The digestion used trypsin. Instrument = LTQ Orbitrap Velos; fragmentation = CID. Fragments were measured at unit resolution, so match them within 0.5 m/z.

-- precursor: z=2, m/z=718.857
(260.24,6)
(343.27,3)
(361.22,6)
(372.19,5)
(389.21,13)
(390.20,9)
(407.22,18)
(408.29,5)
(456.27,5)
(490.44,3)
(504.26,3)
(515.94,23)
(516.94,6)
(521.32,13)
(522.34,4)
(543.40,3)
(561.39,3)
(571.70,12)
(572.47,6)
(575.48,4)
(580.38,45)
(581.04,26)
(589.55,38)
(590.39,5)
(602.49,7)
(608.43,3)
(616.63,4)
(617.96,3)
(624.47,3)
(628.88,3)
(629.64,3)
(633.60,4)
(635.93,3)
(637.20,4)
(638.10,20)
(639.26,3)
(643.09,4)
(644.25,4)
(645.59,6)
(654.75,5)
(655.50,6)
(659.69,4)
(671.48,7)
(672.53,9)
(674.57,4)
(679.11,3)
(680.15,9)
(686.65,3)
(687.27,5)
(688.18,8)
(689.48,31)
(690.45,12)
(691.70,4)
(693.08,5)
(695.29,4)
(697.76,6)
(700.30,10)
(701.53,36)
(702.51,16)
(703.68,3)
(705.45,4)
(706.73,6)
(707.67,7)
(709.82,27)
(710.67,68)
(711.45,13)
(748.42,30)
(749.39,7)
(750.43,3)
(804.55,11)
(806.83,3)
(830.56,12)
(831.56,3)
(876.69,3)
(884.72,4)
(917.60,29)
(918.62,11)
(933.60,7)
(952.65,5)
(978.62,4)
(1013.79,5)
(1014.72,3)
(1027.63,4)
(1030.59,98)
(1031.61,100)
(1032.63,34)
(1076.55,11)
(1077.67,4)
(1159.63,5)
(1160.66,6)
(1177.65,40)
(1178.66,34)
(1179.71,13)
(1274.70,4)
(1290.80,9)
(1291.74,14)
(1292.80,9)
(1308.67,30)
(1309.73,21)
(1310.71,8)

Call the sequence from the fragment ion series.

With m/z 718.857 and charge 2+, the precursor has a neutral mass of 1435.699 Da.

With water plus a proton (19.018) as the starting point, the y ladder from the C-terminus reads:
y ion 361.22: +342.20 = possibly R + W (order not shown)
y ion 490.44: +129.22 = E
y ion 561.39: +70.95 = A
y ion 689.48: +128.09 = K/Q
y ion 804.55: +115.07 = D
y ion 933.60: +129.05 = E
y ion 1030.59: +96.99 = P
y ion 1177.65: +147.06 = F
y ion 1308.67: +131.02 = M
The last y ion falls 128.04 short of MH+, which corresponds to K/Q

b series, read from the N-terminus, starting from a proton (1.007):
b ion 407.22: +406.21 = an unresolved gap
b ion 504.26: +97.04 = P
b ion 748.42: +244.16 = possibly D + E, or F + P, or L/I + M, or M(+15.99) + P (order not shown)
b ion 1076.55: +328.13 = an unresolved gap
b ion 1290.80: +214.25 = possibly D + V, or L/I + T (order not shown)
From the last b ion to the whole peptide (MH+ - H2O): 127.90 = K/Q

From these steps alone: (K/Q)MFPED(K/Q)AE<gap 214.25>(K/Q).

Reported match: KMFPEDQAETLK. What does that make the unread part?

- TL: calculated 214.132, observed 214.25
Peptide mass: 1435.702 Da (calculated).

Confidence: 99%
Explained peaks:
ion	m/z
y(3)	361.22
y(4)	490.44
y(5)	561.39
y(6)	689.48
y(7)	804.55
y(8)	933.60
y(9)	1030.59
y(9)^2+	515.94
y(10)	1177.65
y(11)	1308.67
b(3)	407.22
b(4)	504.26
b(6)	748.42
b(9)	1076.55
b(11)	1290.80
y(3)-H2O	343.27
y(5)-H2O	543.40
y(6)-H2O	671.48
y(11)-NH3	1291.74
b(3)-H2O	389.21
y(10)-H2O^2+ or b(10)-H2O^2+	580.38
y(10)^2+ or b(10)^2+	589.55
p-H2O^2+	709.82
b(3) 13C	408.29
y(6) 13C	690.45
b(6) 13C	749.39
b(9) 13C	1077.67
y(10) 13C	1178.66
y(11)-NH3 13C	1292.80
y(11) 13C	1309.73